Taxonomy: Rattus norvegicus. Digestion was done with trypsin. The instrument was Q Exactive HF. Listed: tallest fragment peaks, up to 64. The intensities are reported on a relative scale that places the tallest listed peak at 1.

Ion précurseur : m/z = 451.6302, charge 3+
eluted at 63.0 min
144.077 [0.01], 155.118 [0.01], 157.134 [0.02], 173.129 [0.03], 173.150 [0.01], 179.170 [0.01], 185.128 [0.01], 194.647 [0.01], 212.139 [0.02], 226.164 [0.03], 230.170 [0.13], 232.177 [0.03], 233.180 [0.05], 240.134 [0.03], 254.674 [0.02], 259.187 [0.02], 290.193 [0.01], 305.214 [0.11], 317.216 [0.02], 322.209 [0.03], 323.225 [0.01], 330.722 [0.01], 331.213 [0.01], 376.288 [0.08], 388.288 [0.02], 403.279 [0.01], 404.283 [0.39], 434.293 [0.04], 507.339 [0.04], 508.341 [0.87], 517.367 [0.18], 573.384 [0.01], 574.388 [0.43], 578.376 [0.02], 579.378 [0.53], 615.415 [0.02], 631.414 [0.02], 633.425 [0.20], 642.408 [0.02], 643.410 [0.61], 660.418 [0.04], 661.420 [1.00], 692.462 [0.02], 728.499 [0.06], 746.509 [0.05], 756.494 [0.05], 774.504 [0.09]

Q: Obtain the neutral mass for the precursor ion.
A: That works out to 1351.869 Da: (m/z − 1.00728) × 3.

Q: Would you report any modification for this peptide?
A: Yes, it is modified: a TMTpro tag on the N-terminus and a TMTpro tag on K8.

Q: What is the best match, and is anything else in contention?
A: [TMTpro]-VLGSIAGK[TMTpro]
Estimated probability: 0.99
Alternatives: n/a

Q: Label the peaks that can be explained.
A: int(IA-CO) 157.13, int(IA) 185.13, y1++ 226.16, y2++ 254.67, y3++ 290.19, tag ion 305.21, a1 376.29, b1 404.28, y1-NH3 434.29, y2 508.34, b2 517.37, b3 574.39, y3 579.38, a4 633.43, b4-H2O 643.41, b4 661.42, y4 692.46, a5 746.51, b5-H2O 756.49, b5 774.50

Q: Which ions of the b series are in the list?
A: b1, b2, b3, b4 and b5.

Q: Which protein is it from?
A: Inositol 1,4,5-trisphosphate-gated calcium channel ITPR1 (Itpr1, P29994), residues 452 to 459.